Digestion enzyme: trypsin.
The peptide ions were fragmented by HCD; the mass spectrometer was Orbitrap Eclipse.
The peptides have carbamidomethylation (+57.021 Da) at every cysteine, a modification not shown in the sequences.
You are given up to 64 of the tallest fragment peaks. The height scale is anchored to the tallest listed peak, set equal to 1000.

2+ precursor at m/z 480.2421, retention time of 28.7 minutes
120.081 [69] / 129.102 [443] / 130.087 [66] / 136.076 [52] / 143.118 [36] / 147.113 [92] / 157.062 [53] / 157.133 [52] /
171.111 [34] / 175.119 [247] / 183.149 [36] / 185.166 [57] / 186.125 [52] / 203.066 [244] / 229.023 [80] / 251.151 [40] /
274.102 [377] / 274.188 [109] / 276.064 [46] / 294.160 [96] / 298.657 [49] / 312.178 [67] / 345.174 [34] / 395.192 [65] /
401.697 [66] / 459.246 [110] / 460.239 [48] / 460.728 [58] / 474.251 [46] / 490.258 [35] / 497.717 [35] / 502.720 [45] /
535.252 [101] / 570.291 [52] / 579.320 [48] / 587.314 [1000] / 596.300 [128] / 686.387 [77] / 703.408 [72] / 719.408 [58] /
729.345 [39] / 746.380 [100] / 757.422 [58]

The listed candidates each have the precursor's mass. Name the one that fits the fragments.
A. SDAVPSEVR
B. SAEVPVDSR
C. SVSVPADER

Answer: A (SDAVPSEVR).

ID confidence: 99%
Matched peaks: 143.118 (internal-AV-CO); 171.111 (internal-AV); 175.119 (y1); 203.066 (b2); 274.102 (b3); 274.188 (y2); 294.160 (y5 2+); 490.258 (y4); 570.291 (y5-NH3); 587.314 (y5); 686.387 (y6); 757.422 (y7)